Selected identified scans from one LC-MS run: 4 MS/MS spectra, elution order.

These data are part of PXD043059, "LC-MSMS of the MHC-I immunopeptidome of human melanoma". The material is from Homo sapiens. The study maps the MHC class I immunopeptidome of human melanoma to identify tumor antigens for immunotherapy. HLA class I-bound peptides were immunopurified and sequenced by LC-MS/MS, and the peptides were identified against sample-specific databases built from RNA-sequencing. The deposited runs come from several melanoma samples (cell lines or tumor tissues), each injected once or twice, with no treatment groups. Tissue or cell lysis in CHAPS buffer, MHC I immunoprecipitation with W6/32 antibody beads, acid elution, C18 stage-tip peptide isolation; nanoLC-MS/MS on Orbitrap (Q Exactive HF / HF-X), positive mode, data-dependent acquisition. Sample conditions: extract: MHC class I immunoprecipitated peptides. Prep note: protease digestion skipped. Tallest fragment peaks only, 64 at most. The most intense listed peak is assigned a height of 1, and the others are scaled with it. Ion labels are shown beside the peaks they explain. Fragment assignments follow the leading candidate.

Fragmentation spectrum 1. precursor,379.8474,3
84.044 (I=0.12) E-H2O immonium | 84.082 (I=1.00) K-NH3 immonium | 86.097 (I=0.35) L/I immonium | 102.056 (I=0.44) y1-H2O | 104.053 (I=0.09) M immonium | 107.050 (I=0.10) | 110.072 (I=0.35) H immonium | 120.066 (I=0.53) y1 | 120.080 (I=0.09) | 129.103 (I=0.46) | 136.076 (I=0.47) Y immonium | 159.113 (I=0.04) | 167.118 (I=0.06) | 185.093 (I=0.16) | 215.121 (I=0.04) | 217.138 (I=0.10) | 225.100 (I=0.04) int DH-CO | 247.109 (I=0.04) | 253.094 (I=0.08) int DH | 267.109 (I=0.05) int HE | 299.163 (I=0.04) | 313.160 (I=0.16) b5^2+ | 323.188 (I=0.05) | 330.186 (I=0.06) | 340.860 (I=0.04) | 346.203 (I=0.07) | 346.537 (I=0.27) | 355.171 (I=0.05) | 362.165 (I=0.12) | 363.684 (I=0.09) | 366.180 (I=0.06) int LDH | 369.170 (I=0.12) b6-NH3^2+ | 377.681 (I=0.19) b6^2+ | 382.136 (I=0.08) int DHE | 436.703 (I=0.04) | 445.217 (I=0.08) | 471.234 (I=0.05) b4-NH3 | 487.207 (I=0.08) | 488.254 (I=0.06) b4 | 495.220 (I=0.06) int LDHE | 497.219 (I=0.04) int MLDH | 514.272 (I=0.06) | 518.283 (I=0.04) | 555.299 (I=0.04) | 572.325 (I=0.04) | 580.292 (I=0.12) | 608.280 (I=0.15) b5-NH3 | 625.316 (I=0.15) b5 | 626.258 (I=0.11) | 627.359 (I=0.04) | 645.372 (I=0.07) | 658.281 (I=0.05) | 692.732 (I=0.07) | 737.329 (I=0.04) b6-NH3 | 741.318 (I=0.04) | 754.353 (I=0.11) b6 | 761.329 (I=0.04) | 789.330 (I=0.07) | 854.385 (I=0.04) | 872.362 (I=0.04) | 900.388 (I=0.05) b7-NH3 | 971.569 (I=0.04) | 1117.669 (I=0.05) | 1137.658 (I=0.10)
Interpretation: KMLDHEYTT
Chance of being right: 98%
Calculated monoisotopic mass: 1136.5172 Da
Precursor error: +2.8 ppm
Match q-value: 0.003
Protein: DNA topoisomerase 1 (TOP1, P11387)
Protein's organism: Homo sapiens

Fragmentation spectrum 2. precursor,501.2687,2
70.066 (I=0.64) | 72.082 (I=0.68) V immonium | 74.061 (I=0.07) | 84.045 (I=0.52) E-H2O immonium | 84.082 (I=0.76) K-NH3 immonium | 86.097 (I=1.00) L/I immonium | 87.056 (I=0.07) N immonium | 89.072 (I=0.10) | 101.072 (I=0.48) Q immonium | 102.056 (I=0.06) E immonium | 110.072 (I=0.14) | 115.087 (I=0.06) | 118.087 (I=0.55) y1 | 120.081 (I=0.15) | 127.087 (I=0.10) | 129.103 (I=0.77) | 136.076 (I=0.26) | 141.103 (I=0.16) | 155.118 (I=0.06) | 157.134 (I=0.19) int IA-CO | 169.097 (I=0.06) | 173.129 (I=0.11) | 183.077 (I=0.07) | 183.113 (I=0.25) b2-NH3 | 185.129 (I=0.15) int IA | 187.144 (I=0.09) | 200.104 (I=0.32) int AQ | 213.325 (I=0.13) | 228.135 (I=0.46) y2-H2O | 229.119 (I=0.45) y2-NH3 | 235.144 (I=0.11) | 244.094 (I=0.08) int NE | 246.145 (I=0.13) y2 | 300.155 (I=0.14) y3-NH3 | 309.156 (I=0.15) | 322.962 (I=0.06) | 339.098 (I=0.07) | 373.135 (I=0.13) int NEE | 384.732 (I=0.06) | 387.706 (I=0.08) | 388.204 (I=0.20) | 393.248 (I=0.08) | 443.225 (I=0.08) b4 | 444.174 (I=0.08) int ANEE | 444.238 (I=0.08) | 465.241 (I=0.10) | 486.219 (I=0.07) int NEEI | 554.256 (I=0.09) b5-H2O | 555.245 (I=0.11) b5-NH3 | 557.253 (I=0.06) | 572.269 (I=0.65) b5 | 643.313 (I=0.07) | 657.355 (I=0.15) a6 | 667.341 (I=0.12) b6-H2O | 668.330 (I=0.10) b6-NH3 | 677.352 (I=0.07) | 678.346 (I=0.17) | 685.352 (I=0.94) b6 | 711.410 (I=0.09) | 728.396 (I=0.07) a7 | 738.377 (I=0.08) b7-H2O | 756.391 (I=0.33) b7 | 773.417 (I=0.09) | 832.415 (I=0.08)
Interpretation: KANEEIAQV
Chance of being right: 98%
Calculated monoisotopic mass: 1000.5189 Da
Precursor error: +3.9 ppm
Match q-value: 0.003
Protein: Transforming acidic coiled-coil-containing protein 1 (TACC1, O75410)
Protein's organism: Homo sapiens

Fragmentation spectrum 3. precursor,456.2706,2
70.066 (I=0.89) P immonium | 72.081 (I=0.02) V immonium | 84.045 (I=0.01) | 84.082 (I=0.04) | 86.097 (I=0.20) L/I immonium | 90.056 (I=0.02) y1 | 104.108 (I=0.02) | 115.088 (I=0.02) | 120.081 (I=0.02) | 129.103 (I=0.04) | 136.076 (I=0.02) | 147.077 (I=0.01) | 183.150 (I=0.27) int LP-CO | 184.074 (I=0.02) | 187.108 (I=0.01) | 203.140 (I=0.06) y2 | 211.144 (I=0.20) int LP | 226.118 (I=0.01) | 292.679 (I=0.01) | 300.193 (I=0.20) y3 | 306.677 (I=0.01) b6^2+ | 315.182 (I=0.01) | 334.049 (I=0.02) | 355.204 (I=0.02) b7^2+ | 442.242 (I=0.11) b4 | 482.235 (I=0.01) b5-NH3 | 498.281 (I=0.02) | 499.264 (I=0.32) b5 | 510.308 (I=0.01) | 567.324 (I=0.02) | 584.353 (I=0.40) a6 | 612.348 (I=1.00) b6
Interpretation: RVADGLPLA
Chance of being right: 95%
Calculated monoisotopic mass: 910.5236 Da
Precursor error: +3.3 ppm
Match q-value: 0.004
Protein: Vesicle-trafficking protein SEC22b (SEC22B, O75396)
Protein's organism: Homo sapiens

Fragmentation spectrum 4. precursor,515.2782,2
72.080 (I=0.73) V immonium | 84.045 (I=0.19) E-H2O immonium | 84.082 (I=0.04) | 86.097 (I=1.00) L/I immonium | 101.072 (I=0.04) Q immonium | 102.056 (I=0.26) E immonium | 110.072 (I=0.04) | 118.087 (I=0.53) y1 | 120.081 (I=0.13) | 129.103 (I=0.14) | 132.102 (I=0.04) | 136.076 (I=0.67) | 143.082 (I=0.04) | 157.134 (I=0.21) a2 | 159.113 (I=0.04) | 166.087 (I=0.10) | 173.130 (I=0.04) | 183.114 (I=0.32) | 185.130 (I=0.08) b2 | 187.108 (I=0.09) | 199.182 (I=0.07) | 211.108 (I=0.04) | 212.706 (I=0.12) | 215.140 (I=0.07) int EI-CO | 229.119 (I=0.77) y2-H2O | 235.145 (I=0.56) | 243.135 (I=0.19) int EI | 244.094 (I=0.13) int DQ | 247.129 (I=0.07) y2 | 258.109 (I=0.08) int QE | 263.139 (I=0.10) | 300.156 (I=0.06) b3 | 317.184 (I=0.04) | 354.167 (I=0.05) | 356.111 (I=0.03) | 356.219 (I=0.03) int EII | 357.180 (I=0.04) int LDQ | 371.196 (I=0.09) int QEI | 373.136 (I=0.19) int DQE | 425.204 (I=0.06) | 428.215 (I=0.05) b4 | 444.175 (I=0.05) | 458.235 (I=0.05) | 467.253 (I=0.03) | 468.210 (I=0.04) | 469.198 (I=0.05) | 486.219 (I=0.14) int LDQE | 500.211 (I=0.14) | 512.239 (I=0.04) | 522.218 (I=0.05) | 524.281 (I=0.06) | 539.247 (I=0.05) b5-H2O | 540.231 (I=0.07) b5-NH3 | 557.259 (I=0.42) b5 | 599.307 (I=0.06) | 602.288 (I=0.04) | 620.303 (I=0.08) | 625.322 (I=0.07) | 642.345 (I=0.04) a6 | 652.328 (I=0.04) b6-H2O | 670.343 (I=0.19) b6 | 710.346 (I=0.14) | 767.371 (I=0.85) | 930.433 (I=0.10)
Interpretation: ALDQEIIEV
Chance of being right: 98%
Calculated monoisotopic mass: 1028.5390 Da
Precursor error: +2.8 ppm
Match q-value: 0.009
Protein: Small ribosomal subunit protein eS17 (RPS17, P08708)
Protein's organism: Homo sapiens